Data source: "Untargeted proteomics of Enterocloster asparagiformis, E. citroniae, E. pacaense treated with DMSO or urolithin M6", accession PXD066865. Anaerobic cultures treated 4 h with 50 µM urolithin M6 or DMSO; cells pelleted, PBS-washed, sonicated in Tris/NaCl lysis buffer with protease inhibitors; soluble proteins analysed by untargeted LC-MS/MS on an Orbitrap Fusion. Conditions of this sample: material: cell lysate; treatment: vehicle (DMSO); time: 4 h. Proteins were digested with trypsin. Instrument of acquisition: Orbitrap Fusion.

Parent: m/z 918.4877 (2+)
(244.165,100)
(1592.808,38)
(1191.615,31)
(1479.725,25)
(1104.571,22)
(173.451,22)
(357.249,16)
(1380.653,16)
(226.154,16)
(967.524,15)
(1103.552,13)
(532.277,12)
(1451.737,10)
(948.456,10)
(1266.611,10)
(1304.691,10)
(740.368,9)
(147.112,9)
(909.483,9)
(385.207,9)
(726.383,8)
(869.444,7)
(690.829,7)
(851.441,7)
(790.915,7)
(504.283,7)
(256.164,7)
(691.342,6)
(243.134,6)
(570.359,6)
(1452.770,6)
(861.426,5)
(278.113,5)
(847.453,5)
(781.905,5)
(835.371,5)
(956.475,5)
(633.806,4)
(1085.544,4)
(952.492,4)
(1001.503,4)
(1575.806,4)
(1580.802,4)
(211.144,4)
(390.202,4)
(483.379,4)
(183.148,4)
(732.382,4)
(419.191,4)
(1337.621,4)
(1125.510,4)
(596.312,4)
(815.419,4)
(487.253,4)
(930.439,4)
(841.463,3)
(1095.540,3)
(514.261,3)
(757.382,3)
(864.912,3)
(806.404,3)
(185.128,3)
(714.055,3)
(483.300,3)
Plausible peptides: {"AAIEFLSHSFYNVLPK": "99%"}
Formula: C88H130N20O23 | Share of listed intensity explained: 80% | Bond coverage: 14 of 15 | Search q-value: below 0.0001 | Residues whose order the peaks leave open: none
Peak labels:
  147.11 y(1)
  183.15 LP-28 internal
  185.13 AI internal
  211.14 LP internal
  226.15 y(2)-18
  243.13 IE internal
  244.17 y(2)
  256.16 b(3)
  278.11 YN internal
  357.25 y(3)
  385.21 b(4)
  390.20 IEF internal
  504.28 a(5)
  514.26 b(5)-18
  532.28 b(5)
  570.36 y(5)
  596.31 y(10)^2
  633.81 b(11)^2
  690.83 b(12)^2
  726.38 y(12)^2
  732.38 b(7)
  740.37 b(13)^2
  781.91 y(13)-18^2
  790.92 y(13)^2
  847.45 y(14)^2
  851.44 b(8)-18
  869.44 b(8)
  909.48 precursor-18^2
  956.48 b(9)
  967.52 y(8)
  1085.54 b(10)-18
  1103.55 b(10)
  1104.57 y(9)
  1191.62 y(10)
  1266.61 b(11)
  1304.69 y(11)
  1380.65 b(12)
  1479.73 b(13)
  1575.81 b(14)-17
  1580.80 y(13)
  1592.81 b(14)